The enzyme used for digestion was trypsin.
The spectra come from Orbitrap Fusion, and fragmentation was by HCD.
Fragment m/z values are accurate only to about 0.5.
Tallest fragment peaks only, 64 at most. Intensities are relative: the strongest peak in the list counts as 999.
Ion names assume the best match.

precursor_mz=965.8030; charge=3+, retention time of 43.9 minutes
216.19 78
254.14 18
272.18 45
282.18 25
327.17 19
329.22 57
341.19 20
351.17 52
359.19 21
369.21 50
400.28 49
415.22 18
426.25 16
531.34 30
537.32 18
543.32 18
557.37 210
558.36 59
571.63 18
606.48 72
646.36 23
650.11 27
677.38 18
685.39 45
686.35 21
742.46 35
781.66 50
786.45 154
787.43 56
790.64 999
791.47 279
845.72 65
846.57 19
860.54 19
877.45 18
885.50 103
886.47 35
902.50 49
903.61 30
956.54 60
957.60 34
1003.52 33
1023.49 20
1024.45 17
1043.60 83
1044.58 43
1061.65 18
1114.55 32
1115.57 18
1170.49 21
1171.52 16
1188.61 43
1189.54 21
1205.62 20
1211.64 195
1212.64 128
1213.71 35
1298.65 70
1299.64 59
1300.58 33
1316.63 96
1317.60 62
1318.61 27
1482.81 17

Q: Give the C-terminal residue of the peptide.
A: Arginine, i.e. R.

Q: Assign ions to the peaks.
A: y2 at 272.18, y3 at 359.19, y5 at 557.37, y6 at 685.39, y7 at 786.45, y8 at 885.50, y9 at 956.54, y10 at 1043.60, y11 at 1114.55, y12 at 1211.64, y12^2+ at 606.48, y15 at 1482.81, y16^2+ at 790.64, b2 at 216.19, b3 at 329.22, b4 at 400.28, b5 at 531.34, b6 at 646.36, b8 at 902.50, b9 at 1003.52, b11 at 1188.61, b12 at 1316.63, y3-H2O at 341.19, y5 iso1 at 558.36, y6 iso1 at 686.35, y7 iso1 at 787.43, y8 iso1 at 886.47, b8 iso1 at 903.61, y9 iso1 at 957.60, y10 iso1 at 1044.58, y11 iso1 at 1115.57, b11 iso1 at 1189.54, y12 iso1 at 1212.64, b12 iso1 at 1317.60

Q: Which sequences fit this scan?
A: SQLAMDQQTGQQPPSSPASAVTQPTSPR
Confidence: confident
Lower-ranked matches: none in contention

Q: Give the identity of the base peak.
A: That's y16^2+ at m/z 790.64, in other words the last 16 residues (PPSSPASAVTQPTSPR), charge 2+.

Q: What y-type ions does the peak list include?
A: y2, y3, y5, y6, y7, y8, y9, y10, y11, y12, y15 and y16.

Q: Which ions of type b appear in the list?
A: b2, b3, b4, b5, b6, b8, b9, b11 and b12.

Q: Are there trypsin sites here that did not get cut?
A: None were missed.